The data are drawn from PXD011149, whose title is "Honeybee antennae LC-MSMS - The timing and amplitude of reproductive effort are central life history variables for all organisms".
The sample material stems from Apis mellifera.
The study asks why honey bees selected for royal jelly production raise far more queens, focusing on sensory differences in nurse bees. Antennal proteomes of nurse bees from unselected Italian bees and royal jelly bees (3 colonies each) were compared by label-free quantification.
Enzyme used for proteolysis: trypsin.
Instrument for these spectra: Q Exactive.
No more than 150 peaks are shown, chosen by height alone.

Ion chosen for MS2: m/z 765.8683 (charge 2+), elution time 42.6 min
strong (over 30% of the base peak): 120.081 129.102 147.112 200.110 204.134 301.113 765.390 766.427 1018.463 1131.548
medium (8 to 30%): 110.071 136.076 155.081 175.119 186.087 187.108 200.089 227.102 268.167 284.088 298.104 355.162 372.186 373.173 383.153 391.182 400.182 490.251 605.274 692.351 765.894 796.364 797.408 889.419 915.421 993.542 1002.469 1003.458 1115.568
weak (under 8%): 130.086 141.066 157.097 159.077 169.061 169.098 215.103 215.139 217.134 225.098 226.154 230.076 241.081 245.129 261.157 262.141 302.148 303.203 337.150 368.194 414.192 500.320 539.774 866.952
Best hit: ANDVIEGNIDVEDK
Confidence in the match: 0.99
Other candidates: nothing close
Modifications: none
Formula: C63H103N17O27
Cleavages seen: 10 of 13
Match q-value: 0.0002
Source protein: Odorant binding protein 14 precursor (Obp14, A0A8U0WQC3)
Residues: 44-57
Neutral mass: 1529.722 Da
Peak annotations: y1+ (147.112), y2+ (262.141), y3+ (391.182), y4+ (490.251), y5+ (605.274), y8+ (889.419), y9+ (1018.463), y10+ (1131.548), b2+ (186.087), b3+ (301.113), b4+ (400.182), y1-H2O+ (129.102), y1-NH3+ (130.086), y3-H2O+ (373.173), b2-NH3+ (169.061), b3-NH3+ (284.088), b4-NH3+ (383.153), a4+ (372.186)